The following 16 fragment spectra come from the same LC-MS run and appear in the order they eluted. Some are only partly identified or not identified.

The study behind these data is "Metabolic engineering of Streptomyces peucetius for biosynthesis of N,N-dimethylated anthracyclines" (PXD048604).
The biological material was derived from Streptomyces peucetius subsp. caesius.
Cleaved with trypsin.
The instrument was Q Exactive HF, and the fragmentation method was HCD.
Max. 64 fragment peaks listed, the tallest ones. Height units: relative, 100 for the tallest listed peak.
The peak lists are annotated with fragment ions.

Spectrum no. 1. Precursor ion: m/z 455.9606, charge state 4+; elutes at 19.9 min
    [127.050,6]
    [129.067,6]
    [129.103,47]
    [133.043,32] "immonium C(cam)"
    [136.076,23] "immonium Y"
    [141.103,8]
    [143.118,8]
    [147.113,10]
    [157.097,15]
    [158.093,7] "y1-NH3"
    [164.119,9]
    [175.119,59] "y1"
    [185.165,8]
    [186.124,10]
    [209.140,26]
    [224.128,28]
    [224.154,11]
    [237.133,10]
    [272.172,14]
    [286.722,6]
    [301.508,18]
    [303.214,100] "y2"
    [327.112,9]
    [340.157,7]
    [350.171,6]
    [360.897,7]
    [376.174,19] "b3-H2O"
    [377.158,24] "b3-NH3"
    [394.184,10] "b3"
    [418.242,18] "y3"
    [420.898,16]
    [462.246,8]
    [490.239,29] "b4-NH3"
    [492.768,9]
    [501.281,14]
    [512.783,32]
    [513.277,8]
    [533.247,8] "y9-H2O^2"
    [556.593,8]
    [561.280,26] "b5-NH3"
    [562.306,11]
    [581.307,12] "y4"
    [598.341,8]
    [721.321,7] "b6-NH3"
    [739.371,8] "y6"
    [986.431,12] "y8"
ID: QQHIAC(cam)PSC(cam)GTYN(deam)KR (prob. 0.99)
Molecular formula: C74H117N25O25S2 | Precursor mass error: +2.1 ppm | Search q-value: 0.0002 | Observed mass: 1819.813 Da

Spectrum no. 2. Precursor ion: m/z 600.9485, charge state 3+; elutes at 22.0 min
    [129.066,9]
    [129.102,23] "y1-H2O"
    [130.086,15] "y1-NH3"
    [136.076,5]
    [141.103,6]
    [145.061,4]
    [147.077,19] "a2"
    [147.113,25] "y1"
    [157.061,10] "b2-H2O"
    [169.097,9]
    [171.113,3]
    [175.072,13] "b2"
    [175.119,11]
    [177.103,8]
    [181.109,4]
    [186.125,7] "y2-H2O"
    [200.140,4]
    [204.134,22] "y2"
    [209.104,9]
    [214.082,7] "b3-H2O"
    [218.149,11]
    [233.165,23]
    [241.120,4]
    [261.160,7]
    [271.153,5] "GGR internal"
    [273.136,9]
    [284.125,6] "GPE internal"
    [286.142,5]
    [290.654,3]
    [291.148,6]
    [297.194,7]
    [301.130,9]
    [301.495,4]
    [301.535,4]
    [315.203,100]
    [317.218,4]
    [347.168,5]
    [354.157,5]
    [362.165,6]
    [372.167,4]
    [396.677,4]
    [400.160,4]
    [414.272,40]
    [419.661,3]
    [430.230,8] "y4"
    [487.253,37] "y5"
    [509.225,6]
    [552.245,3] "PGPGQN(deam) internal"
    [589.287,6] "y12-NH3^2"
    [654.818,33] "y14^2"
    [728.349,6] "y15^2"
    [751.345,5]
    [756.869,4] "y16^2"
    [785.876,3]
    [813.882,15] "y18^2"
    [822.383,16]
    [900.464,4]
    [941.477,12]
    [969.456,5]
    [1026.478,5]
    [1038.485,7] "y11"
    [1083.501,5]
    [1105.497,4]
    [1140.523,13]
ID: SSGGGFGGRPGPGQN(deam)GPEGK (prob. 0.90)
Molecular formula: C74H113N25O28 | Precursor mass error: +2.8 ppm | Observed mass: 1799.824 Da

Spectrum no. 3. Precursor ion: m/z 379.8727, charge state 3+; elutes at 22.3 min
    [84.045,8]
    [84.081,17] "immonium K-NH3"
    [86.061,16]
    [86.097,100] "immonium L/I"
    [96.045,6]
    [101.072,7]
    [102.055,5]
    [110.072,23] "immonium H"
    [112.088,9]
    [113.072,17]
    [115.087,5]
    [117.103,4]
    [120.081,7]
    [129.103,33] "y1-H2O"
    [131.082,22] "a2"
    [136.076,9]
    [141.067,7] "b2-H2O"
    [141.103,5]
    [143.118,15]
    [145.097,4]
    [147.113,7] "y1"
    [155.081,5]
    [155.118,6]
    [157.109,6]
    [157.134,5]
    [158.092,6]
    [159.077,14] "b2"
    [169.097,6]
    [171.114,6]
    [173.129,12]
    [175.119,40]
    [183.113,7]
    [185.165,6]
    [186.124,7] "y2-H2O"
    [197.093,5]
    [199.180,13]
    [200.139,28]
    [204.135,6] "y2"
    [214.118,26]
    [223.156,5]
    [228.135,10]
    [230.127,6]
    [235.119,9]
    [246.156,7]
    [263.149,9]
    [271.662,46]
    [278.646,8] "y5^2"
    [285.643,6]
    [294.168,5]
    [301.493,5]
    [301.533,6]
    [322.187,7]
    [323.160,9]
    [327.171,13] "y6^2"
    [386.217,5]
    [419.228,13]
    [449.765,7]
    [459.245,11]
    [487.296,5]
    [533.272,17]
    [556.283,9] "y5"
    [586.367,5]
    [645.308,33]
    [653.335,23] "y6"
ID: GTVNLPH(cam)GTGK (prob. 0.35)
Observed mass: 1136.596 Da

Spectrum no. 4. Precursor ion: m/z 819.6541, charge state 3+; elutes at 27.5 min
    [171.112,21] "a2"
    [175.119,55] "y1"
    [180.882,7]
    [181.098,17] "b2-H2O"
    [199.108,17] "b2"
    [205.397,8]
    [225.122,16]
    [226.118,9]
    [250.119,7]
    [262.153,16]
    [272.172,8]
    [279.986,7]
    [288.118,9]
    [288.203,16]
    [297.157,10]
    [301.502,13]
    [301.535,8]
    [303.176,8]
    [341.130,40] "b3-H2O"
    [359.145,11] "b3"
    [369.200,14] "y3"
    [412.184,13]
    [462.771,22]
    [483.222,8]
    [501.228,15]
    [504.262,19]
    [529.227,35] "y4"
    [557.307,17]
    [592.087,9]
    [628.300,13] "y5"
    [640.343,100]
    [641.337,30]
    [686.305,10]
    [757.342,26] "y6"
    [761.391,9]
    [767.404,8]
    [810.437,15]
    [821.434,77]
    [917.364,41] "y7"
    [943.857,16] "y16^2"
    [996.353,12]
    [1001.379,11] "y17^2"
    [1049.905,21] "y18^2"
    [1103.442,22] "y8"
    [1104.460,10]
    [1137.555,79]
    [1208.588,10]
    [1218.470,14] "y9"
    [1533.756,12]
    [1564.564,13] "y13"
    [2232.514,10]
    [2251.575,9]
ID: PTC(cam)PN(deam)GHQSGSDDWC(cam)EVC(cam)GHR (prob. 0.90)
Molecular formula: C97H141N33O37S3 | Precursor mass error: +3.1 ppm | Observed mass: 2455.940 Da

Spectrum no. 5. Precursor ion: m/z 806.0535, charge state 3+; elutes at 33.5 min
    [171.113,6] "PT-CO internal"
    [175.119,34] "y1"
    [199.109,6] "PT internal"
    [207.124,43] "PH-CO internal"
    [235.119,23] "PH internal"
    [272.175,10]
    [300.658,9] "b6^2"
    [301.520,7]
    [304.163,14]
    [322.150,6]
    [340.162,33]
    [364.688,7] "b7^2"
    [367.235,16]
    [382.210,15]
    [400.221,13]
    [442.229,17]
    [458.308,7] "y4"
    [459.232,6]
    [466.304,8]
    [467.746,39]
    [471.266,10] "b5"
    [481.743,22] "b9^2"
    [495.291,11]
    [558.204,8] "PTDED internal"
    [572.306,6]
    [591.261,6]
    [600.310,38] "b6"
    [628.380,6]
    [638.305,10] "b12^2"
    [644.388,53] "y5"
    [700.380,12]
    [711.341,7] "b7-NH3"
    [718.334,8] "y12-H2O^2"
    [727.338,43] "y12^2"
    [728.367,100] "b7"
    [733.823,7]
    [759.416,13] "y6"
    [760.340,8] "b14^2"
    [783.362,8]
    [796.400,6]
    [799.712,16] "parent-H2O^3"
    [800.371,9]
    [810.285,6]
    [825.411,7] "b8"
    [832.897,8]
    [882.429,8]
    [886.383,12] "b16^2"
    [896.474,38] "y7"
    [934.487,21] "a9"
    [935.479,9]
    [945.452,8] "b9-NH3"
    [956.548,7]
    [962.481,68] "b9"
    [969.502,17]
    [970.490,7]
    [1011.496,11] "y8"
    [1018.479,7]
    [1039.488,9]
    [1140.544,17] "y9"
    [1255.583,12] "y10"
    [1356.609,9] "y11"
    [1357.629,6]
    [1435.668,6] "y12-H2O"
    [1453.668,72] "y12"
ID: RGVSAEQPHPTDEDHDWALVR isolated at M+1 (prob. 0.99)
Molecular formula: C103H155N33O35 | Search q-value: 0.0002 | Observed mass: 2415.139 Da (M+1 peak)

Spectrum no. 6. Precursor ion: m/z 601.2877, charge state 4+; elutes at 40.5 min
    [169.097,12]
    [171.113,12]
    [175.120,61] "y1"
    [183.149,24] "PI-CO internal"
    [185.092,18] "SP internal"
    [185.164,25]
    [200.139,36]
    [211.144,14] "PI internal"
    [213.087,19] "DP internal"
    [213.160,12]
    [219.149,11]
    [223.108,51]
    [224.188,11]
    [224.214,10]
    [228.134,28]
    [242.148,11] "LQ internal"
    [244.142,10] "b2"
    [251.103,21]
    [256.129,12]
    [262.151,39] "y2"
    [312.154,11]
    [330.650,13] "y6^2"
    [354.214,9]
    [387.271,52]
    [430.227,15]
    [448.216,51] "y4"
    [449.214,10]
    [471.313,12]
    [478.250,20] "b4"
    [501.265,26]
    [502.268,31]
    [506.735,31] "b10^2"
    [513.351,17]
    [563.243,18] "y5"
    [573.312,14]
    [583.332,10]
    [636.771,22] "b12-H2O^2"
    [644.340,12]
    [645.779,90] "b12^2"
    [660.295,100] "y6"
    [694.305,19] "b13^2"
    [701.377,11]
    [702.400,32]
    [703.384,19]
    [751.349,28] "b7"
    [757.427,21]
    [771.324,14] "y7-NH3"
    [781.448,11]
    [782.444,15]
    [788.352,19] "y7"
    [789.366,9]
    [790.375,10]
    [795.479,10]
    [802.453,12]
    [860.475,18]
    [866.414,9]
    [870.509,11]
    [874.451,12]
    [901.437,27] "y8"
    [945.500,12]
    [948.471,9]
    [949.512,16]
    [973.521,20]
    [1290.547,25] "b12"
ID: RSPHGTN(deam)GFGYDPILQPDGESR isolated at M+1 (prob. 0.90)
Molecular formula: C103H153N31O36 | Observed mass: 2401.122 Da (M+1 peak)

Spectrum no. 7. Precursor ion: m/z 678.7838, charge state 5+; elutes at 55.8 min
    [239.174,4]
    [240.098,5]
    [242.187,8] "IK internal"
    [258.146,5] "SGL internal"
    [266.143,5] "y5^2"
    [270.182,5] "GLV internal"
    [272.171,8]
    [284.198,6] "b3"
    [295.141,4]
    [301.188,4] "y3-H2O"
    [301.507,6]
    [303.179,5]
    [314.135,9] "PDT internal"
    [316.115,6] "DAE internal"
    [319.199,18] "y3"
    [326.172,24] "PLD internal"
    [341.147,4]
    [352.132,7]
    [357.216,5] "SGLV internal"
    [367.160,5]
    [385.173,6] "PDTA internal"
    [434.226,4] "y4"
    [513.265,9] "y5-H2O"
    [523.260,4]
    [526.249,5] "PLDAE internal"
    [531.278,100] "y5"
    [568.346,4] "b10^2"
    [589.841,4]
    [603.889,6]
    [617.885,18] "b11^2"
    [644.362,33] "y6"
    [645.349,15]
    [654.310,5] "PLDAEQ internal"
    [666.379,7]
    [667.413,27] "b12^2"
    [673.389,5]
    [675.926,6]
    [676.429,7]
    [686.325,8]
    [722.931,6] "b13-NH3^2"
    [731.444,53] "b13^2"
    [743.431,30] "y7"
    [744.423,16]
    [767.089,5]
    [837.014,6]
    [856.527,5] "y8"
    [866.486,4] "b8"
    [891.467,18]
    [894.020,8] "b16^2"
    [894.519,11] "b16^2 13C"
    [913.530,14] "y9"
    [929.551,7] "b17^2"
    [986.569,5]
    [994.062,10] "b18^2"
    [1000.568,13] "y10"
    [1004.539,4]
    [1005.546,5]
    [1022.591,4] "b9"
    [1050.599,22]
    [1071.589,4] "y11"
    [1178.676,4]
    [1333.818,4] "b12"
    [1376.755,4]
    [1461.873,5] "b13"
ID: VAIKPLEDRIVVQPLDAEQTTASGLVIPDTAK isolated at M+2 (prob. 0.98)
Molecular formula: C150H255N39O49 | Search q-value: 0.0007 | Observed mass: 3388.883 Da (M+2 peak)

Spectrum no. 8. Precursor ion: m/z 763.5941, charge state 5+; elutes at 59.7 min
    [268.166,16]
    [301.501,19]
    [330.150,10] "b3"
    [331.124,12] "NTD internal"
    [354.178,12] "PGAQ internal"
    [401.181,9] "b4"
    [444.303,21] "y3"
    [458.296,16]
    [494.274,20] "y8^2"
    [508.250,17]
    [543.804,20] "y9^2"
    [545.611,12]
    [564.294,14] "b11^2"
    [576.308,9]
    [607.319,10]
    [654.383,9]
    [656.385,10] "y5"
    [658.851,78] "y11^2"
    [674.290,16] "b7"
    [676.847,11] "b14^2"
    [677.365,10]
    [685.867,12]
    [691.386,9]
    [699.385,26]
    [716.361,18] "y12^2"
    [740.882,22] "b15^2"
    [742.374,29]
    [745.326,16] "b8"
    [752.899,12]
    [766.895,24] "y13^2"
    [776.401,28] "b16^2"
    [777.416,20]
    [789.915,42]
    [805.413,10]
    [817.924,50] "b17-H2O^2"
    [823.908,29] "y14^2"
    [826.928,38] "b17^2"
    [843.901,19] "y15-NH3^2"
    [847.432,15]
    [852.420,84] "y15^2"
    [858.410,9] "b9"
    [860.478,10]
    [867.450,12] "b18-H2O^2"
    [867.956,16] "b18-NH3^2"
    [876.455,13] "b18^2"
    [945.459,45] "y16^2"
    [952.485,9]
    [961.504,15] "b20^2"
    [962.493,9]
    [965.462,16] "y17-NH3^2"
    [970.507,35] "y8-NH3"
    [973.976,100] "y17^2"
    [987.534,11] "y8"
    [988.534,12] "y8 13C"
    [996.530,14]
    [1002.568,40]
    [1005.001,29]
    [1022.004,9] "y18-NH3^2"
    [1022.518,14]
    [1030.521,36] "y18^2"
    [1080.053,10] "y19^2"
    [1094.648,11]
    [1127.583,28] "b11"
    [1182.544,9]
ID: MPTAGTDALLRPGAQATVIGWGNTDTEVPSFPDRLR isolated at M+3 (prob. 0.98)
Molecular formula: C166H264N48O53S | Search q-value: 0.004 | Observed mass: 3812.934 Da (M+3 peak)

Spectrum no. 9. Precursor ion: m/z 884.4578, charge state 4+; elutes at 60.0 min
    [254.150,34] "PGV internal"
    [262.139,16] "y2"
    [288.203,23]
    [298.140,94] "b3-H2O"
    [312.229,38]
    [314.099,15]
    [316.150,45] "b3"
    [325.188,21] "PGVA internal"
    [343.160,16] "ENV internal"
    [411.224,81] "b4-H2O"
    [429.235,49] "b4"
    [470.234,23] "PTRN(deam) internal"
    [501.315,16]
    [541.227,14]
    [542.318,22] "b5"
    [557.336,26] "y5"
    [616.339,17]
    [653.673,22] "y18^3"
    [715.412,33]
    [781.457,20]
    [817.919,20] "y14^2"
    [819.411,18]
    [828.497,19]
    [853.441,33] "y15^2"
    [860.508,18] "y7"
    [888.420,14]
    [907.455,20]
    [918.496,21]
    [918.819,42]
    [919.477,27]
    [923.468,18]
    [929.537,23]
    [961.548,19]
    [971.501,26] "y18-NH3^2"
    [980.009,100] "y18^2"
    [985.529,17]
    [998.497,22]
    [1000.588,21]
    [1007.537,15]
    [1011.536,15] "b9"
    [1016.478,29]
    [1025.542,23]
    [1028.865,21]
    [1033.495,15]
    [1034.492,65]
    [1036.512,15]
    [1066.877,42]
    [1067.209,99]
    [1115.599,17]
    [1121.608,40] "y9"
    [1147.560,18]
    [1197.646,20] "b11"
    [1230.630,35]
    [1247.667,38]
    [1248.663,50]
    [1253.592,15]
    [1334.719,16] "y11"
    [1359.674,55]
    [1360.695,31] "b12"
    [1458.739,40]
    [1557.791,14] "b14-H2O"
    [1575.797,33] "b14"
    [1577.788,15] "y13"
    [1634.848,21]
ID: DLSLLPTRN(deam)SVYSQPGVAGNENVNFFRPVVDK isolated at M+1 (prob. 0.90)
Molecular formula: C157H245N43O50 | Observed mass: 3533.802 Da (M+1 peak)

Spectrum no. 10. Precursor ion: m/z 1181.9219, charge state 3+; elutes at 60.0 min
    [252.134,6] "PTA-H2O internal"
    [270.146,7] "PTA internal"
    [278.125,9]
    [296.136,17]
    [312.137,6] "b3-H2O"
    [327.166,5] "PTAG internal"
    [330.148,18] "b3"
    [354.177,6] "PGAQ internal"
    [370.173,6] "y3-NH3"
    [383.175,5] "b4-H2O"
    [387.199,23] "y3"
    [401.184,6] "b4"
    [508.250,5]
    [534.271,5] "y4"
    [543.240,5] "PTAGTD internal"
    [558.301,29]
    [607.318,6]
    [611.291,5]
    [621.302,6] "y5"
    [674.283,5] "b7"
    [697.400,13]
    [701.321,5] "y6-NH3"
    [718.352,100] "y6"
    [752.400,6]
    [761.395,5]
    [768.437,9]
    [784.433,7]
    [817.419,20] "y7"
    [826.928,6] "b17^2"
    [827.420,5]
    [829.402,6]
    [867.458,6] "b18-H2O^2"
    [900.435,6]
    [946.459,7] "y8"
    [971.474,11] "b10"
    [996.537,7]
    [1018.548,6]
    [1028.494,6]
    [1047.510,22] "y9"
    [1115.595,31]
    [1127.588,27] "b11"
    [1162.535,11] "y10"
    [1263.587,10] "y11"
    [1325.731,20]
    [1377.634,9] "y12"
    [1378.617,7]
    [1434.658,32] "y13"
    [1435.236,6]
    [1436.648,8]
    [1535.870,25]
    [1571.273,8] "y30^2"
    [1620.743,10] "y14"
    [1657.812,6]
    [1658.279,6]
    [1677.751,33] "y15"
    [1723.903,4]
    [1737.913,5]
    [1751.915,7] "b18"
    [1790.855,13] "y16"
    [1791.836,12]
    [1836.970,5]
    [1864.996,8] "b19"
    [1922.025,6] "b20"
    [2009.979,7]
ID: MPTAGTDALLRPGAQATVIGWGNTDTEVPSFPDR isolated at M+2 (prob. 0.99)
Molecular formula: C154H241N43O51S | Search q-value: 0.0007 | Observed mass: 3542.744 Da (M+2 peak)

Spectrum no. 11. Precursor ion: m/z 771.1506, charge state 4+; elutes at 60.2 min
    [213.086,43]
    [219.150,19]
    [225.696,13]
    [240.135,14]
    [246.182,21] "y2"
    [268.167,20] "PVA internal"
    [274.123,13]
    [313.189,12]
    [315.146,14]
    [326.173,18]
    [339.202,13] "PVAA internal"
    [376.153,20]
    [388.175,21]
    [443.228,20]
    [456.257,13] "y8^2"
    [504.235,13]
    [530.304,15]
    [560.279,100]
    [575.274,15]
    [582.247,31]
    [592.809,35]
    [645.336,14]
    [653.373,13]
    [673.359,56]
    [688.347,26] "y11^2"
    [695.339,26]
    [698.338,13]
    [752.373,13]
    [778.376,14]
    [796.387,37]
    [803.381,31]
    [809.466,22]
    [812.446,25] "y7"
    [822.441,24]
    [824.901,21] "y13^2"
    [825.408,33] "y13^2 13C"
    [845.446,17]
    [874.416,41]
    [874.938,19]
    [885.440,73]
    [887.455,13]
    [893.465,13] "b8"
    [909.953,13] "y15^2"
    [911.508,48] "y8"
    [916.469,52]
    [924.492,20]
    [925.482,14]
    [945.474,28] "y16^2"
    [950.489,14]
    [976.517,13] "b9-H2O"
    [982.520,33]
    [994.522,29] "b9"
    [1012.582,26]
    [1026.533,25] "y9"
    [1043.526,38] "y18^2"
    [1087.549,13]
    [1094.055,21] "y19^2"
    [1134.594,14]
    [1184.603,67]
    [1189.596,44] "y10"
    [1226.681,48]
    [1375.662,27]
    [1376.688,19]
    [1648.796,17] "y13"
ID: VVLSEDHLTPVAAVC(cam)LWYDVGSRHEVK isolated at M+2 (prob. 0.90)
Molecular formula: C138H215N37O41S | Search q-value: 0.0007 | Observed mass: 3080.573 Da (M+2 peak)

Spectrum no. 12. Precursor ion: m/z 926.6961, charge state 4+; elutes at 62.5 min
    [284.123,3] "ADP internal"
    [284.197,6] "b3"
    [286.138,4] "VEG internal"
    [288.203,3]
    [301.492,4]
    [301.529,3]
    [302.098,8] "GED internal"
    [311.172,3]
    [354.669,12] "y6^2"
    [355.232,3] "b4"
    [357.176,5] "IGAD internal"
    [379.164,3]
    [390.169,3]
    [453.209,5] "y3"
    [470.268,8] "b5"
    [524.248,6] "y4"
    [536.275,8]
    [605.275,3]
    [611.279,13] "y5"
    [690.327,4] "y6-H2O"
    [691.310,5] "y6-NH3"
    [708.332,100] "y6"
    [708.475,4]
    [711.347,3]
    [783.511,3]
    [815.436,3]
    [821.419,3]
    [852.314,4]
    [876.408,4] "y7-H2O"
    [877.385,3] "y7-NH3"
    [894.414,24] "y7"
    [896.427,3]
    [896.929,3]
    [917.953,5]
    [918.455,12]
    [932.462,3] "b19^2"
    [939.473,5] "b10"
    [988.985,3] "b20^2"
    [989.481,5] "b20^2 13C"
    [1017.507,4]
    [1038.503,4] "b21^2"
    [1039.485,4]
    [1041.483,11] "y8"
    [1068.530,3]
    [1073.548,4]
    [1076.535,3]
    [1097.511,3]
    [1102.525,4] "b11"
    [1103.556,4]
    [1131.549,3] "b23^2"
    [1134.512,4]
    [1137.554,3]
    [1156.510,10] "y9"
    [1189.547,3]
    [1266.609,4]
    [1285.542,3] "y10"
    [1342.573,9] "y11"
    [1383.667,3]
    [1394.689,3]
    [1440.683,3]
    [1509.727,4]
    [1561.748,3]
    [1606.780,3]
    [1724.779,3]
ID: IIGADPEGSVYSGGSGRPYLVEGVGEDFWPSAYDR isolated at M+1 (prob. 0.99)
Molecular formula: C166H240N42O55 | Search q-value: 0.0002 | Observed mass: 3702.755 Da (M+1 peak)

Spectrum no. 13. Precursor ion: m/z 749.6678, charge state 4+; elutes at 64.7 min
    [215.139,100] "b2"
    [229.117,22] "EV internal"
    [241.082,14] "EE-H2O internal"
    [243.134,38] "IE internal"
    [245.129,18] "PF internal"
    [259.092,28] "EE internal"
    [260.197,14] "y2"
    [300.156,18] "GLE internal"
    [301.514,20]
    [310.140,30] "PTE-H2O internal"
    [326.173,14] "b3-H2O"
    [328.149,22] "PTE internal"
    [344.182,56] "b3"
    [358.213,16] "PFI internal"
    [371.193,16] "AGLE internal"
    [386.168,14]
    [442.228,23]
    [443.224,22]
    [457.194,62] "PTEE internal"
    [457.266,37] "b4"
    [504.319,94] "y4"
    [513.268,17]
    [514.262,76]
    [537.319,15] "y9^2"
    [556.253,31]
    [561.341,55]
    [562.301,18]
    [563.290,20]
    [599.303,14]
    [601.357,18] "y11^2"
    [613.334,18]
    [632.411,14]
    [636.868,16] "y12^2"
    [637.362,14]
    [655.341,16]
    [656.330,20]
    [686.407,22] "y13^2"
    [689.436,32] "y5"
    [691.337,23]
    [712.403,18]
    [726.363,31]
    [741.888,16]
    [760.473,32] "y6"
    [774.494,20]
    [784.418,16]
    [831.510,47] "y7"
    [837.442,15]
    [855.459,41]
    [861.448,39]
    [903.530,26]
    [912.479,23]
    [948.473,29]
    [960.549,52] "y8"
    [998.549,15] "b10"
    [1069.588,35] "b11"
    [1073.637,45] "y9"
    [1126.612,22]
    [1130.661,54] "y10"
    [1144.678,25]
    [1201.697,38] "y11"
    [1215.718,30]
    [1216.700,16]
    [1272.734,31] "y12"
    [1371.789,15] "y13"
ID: TIELVKGGAEAPTEEVVAAGLEAAK(cam)PFIK (prob. 0.70)
Observed mass: 2994.642 Da

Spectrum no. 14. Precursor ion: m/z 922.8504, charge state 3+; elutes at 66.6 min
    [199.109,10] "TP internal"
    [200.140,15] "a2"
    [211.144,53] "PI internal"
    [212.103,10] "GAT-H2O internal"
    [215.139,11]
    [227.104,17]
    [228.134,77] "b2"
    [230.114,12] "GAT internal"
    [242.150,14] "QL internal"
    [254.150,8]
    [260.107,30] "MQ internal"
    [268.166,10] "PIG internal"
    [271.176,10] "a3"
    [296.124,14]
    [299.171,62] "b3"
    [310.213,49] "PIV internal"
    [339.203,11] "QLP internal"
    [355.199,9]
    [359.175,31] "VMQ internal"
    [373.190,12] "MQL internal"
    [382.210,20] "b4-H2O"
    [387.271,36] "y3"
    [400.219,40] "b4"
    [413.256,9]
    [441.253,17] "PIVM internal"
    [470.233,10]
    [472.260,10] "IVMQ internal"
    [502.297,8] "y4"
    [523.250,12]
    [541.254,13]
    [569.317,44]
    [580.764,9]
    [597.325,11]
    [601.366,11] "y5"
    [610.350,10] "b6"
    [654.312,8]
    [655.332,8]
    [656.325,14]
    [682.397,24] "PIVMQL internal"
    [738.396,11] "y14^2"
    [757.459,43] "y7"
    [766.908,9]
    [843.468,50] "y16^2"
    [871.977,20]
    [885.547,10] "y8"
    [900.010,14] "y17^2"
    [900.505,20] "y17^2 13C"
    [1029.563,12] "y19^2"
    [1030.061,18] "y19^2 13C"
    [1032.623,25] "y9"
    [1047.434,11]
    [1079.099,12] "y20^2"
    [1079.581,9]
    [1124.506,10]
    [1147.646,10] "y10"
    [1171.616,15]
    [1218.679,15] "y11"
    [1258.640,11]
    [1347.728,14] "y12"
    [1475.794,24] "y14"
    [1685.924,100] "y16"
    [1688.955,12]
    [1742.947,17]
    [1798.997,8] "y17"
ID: (cam)-LGATPIVMQLPIGAEADFKGVVDLVR (prob. 0.75)
Observed mass: 2765.529 Da

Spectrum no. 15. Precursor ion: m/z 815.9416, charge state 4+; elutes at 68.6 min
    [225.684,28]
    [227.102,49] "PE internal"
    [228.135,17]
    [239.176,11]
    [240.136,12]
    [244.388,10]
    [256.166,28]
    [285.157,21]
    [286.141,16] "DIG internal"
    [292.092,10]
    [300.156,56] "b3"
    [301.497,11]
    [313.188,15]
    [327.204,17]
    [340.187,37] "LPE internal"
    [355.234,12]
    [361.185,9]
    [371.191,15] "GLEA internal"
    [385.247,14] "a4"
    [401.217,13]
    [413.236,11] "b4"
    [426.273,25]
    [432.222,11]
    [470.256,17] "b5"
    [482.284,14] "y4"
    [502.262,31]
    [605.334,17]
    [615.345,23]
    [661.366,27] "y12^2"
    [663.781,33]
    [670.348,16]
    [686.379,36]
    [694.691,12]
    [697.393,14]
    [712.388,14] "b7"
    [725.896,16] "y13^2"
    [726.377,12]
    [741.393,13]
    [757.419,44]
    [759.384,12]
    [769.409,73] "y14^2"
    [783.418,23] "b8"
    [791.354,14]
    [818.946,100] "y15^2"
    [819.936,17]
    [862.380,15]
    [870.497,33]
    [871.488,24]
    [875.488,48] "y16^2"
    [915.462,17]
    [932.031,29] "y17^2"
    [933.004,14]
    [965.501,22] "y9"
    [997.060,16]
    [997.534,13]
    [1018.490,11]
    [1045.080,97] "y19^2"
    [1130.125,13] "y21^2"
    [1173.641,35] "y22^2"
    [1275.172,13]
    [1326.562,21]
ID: ALDIGLEAMSGLPELIVSELSRPGLSEIGHR isolated at M+1 (prob. 0.99)
Molecular formula: C142H239N39O46S | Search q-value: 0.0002 | Observed mass: 3259.737 Da (M+1 peak)

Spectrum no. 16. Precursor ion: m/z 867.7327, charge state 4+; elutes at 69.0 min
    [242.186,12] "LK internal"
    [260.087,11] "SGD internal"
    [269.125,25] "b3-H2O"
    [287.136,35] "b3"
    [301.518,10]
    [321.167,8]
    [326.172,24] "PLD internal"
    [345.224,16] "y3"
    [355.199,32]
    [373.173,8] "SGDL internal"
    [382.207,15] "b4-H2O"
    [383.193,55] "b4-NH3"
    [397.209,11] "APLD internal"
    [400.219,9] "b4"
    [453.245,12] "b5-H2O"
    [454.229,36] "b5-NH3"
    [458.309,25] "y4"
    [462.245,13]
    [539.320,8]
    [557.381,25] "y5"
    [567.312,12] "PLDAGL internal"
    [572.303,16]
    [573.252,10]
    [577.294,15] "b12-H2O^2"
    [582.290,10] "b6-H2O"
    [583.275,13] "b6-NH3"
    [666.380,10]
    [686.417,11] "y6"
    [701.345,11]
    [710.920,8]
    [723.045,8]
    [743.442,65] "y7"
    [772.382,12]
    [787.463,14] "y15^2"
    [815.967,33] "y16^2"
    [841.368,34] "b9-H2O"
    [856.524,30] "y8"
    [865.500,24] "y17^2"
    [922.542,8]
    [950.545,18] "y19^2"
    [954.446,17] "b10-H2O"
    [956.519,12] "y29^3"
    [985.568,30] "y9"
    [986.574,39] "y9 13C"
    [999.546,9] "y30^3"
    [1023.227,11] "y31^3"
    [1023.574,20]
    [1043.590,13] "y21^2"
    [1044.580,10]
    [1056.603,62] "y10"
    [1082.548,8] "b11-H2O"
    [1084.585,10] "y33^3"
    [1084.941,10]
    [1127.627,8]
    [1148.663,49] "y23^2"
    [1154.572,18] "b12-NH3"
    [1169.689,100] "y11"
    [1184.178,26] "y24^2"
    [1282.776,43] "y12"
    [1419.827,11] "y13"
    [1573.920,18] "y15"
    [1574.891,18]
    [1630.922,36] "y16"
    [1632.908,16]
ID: QSALAESGDLKAPLDAGLVGPGHILAELGEVLLGR isolated at M+1 (prob. 0.99)
Molecular formula: C153H256N42O49 | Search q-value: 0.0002 | Observed mass: 3466.902 Da (M+1 peak)